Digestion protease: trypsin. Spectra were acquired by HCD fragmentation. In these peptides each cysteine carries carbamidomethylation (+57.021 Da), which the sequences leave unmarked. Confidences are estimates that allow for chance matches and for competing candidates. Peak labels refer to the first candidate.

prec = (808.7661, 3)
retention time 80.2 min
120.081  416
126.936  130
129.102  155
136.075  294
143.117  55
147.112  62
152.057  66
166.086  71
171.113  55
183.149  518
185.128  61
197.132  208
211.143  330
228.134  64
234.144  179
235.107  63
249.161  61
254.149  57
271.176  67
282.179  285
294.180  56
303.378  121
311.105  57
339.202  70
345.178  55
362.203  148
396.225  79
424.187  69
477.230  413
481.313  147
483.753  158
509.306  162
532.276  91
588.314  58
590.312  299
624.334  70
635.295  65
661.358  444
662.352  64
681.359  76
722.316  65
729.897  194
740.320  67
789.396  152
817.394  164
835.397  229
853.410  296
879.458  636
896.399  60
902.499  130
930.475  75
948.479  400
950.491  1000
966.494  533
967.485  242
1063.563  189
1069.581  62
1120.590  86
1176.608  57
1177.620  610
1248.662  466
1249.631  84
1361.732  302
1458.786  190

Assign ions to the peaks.
- imm(F), 120.081
- y1-H2O, 129.102
- imm(Y), 136.075
- internal GI-CO, 143.117
- y1, 147.112
- internal GI, 171.113
- internal LP-CO, 183.149
- internal IA, 185.128
- internal LP, 211.143
- internal GGI, 228.134
- y2, 234.144
- a2, 249.161
- internal PIA, 282.179
- internal PIAG, 339.202
- y3-NH3, 345.178
- y3, 362.203
- internal PIAGG, 396.225
- b3, 424.187
- y4, 477.230
- internal PIAGGI, 509.306
- y5, 590.312
- y6, 661.358
- b7-H2O, 722.316
- y15^2, 729.897
- b7, 740.320
- b8-H2O, 835.397
- b8, 853.410
- y8, 879.458
- b9-CH4SO, 902.499
- b9-H2O, 948.479
- y9, 950.491
- b9, 966.494
- y11, 1120.590
- y12, 1177.620
- y13, 1248.662
- y15, 1458.786

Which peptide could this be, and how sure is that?
YLM(ox)AGTSLLPIAGGIAAFAIDQSK (almost certain)